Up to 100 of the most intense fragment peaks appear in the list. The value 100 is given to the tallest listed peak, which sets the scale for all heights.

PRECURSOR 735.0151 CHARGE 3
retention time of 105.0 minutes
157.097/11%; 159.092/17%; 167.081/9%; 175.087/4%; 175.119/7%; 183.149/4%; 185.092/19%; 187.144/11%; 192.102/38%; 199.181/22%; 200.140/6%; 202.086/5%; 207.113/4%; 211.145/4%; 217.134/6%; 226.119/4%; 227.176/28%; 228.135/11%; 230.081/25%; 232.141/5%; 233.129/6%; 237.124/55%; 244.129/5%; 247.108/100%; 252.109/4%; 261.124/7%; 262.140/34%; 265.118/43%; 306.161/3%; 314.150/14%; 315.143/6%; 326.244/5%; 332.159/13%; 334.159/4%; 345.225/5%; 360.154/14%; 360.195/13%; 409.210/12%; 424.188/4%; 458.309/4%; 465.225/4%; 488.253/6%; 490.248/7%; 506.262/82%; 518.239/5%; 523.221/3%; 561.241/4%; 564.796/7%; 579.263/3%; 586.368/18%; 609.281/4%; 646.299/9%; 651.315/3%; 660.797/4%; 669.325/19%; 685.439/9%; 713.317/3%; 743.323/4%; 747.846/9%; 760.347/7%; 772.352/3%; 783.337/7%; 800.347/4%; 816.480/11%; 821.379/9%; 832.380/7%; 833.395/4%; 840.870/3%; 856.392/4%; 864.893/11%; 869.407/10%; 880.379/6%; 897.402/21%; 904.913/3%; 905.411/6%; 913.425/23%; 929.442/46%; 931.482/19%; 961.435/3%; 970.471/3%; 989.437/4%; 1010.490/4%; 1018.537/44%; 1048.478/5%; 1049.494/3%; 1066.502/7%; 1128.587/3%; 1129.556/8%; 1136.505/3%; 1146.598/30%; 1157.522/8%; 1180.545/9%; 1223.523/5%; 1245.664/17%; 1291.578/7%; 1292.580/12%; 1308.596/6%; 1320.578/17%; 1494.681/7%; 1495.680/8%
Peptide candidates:
- YTLPSFWQNHPYYPFDK [0.99]
Monoisotopic mass: 2202.0211 Da
Precursor mass error: +1.1 ppm
Backbone bonds with an ion: 13 of 16
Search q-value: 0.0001
Species: Bombyx mori
Measured neutral mass: 2202.023 Da
Order not shown by the fragments: Y1-T2, P11-Y12, D16-K17
Peak assignments: PS-CO internal at 157.097; Imm-W at 159.092; PS-H2O internal at 167.081; LP-CO internal at 183.149; PS internal at 185.092; LP internal at 211.145; PY-CO internal at 233.129; a2 at 237.124; y2-H2O at 244.129; b2-H2O at 247.108; NH internal at 252.109; PY internal at 261.124; y2 at 262.140; b2 at 265.118; PSF-H2O internal at 314.150; WQ internal at 315.143; PSF internal at 332.159; PFD internal at 360.154; b3-H2O at 360.195; y3 at 409.210; PYY internal at 424.188; y7²⁺ at 465.225; y4-H2O at 488.253; y4 at 506.262; PSFW internal at 518.239; YPFD internal at 523.221; y14³⁺ at 609.281; PSFWQ internal at 646.299; y5-H2O at 651.315; y5 at 669.325; y11²⁺ at 747.846; PSFWQN internal at 760.347; PYYPFD internal at 783.337; y12²⁺ at 821.379; y13²⁺ at 864.893; y14-NH3²⁺ at 904.913; y14-NH3²⁺ iso1 at 905.411; y14²⁺ at 913.425; y7 at 929.442; y8 at 1066.502; y9 at 1180.545; y10-NH3 at 1291.578; y10 at 1308.596; y11 at 1494.681; y11 iso1 at 1495.680

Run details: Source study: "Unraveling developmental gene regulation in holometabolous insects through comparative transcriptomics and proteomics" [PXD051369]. The sample derives from Bombyx mori. Sample conditions: material: whole animal; time: egg, freshly laid (white); stage: egg. The proteins were cleaved with trypsin. The mass spectrometer used was Orbitrap Exploris 480, with HCD as the fragmentation method.